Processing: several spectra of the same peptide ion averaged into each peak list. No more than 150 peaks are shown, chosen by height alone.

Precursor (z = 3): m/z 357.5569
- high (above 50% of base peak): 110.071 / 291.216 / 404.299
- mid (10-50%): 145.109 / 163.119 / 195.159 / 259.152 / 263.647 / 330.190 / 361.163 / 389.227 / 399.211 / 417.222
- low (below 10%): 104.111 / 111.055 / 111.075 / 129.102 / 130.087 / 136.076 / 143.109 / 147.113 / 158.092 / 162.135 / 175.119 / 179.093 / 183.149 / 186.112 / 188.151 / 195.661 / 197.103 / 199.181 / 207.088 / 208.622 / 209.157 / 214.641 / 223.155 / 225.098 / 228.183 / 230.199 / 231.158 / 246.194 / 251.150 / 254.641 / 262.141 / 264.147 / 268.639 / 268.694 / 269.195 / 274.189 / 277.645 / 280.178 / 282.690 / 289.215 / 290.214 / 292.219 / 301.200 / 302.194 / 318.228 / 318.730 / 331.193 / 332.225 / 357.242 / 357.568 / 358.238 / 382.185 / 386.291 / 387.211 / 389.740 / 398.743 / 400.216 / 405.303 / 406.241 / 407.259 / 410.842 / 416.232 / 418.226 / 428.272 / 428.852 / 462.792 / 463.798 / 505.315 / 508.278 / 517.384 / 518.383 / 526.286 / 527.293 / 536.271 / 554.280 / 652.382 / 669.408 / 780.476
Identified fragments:
291.216	y1
404.299	y2
517.384	y3
259.152	b1
330.190	b2
417.222	b3
554.280	b4
277.645	b4^2
274.189	y1-NH3
386.291	y2-H2O
399.211	b3-H2O
536.271	b4-H2O
268.639	b4-H2O^2
231.158	a1
302.194	a2
389.227	a3
526.286	a4
197.103	int. SH-CO
207.088	int. SH-H2O
223.155	int. HL-CO
225.098	int. SH
251.150	int. HL
110.071	imm H
145.109	intact tag
111.075	imm H 13C
292.219	y1 13C
331.193	b2 13C
400.216	b3-H2O 13C
405.303	y2 13C
418.226	b3 13C
518.383	y3 13C
527.293	a4 13C
Likeliest peptide: (itraq4)-NASHLLK(itraq4) [99%]
Modified residues: an iTRAQ 4-plex tag on the N-terminus and an iTRAQ 4-plex tag on K7; Formula: C42[13C]6H83N13[15N]2O12; Share of listed intensity explained: 67%; Bonds covered: 6 of 6; From protein: Glyceraldehyde-3-phosphate dehydrogenase GAPB, chloroplastic (GAPB, P25857); Position in protein: 121-127; Residues the ladder does not order: none

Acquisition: organism=Arabidopsis thaliana. MS/MS fragmentation: HCD.